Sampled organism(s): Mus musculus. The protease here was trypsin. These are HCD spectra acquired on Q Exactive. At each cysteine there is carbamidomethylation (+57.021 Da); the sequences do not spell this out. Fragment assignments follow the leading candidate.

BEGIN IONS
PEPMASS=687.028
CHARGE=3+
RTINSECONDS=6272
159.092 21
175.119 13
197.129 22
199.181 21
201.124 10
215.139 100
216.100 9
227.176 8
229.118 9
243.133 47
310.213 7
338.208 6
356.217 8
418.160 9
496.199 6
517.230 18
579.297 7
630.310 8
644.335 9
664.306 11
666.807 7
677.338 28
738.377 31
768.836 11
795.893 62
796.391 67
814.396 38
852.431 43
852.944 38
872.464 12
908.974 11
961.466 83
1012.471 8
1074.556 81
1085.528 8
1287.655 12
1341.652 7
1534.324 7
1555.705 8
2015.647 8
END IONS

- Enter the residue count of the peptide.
  18 residues long.

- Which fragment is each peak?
  215.139 is a2, 961.466 is y8, 1074.556 is y9, 796.391 is y7-H2O, 795.893 is y14++, 243.133 is b2, 852.431 is y15++, 814.396 is y7, 738.377 is y13++, 677.338 is y6, 199.181 is int. II-CO, 175.119 is y1, 1287.655 is y11, 908.974 is y16++, 201.124 is int. TV, 216.100 is int. TN, 418.160 is int. DSTN, 644.335 is y11++, 229.118 is int. ID, 356.217 is b3, 227.176 is int. II, 338.208 is b3-H2O

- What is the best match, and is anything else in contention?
  EIIIDSTNVIFHCAATVR 0.99

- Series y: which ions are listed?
  y1, y6, y7, y8, y9, y11, y13, y14, y15 and y16.

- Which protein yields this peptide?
  Fatty acyl-CoA reductase 1 (Far1, Q922J9), residues 99 to 116.